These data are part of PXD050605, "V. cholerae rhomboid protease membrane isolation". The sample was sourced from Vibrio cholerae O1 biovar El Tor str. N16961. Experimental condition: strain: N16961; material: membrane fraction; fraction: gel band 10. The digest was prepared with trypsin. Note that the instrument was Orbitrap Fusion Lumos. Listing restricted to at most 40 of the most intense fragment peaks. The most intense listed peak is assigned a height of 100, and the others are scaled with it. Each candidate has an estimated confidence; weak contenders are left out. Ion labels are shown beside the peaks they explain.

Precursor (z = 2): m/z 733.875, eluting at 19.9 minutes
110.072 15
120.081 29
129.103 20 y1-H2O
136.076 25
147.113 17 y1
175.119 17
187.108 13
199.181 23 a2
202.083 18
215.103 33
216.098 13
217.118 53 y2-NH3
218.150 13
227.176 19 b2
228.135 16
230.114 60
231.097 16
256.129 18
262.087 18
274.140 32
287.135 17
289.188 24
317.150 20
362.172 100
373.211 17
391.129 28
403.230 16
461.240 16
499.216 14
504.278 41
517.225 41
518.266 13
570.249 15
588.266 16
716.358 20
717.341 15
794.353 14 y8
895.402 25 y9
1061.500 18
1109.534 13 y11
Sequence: LIMTLTGGETDTSK, probability 0.90
Modified residues: none
Formula: C61H107N15O24S
Explained intensity: 19%
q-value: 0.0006
From protein: Protoporphyrinogen IX dehydrogenase [quinone] (hemG, Q9KNI4)
Position in protein: 141-154
Taxon: Vibrio cholerae
Measured neutral mass: 1465.735 Da